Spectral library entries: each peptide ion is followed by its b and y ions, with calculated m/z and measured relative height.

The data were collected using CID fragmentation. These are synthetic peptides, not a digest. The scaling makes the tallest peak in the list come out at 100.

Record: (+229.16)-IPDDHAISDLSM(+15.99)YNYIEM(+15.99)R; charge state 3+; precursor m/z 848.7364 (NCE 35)
343.254 27 b1
404.214 27 b5^2
439.732 45 b6^2
440.307 9 b2
451.197 9 y3
496.274 27 b7^2
539.790 18 b8^2
555.334 18 b3
564.281 9 y4
597.304 100 b9^2
653.846 18 b10^2
670.361 36 b4
697.362 18 b11^2
727.344 18 y5
770.879 18 b12^2
777.334 18 y12^2
807.420 18 b5
833.876 18 y13^2
878.457 9 b6
909.432 27 b14^2
991.541 55 b7
995.438 9 y16^2
1004.451 27 y7
1047.506 36 b16^2
1112.027 9 b17^2
1151.486 18 y8
1185.545 9 b18^2
1193.600 18 b9
1238.518 27 y9
1553.661 9 y12

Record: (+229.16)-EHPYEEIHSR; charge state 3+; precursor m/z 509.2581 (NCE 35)
175.119 6 y1
248.639 6 b2^2
256.651 1 y4^2
262.151 8 y2
297.166 4 b3^2
321.172 1 y5^2
359.213 6 b1
378.698 12 b4^2
399.210 16 y3
443.219 22 b5^2
467.225 7 y7^2
496.272 100 b2
512.294 1 y4
515.751 5 y8^2
564.282 6 b7^2
584.281 3 y9^2
632.812 6 b8^2
641.337 21 y5
676.328 9 b9^2
756.388 4 b4
770.379 40 y6
885.430 1 b5
933.442 7 y7
1014.473 1 b6
1030.495 1 y8
1127.557 1 b7

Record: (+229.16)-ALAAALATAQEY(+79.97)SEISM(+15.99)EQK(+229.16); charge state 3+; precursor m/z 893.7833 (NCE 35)
301.207 2 b1
376.276 36 y1
414.291 3 b2
434.226 2 y5^2
485.328 5 b3
490.768 6 y6^2
504.334 12 y2
555.289 3 y7^2
556.366 9 b4
598.805 3 y8^2
627.403 12 b5
633.377 17 y3
720.320 7 y9^2
740.487 19 b6
780.412 15 y4
784.841 3 y10^2
811.524 33 b7
848.871 10 y11^2
867.444 100 y5
884.389 19 y12^2
912.572 13 b8
934.913 4 y13^2
970.432 2 y14^2
980.528 17 y6
983.609 11 b9
1026.974 2 y15^2
1062.492 2 y16^2
1098.011 2 y17^2
1109.571 6 y7
1111.667 19 b10
1196.603 12 y8
1240.710 8 b11
1439.633 4 y9
1483.740 4 b12
1570.772 2 b13
1699.814 3 b14
1812.898 5 b15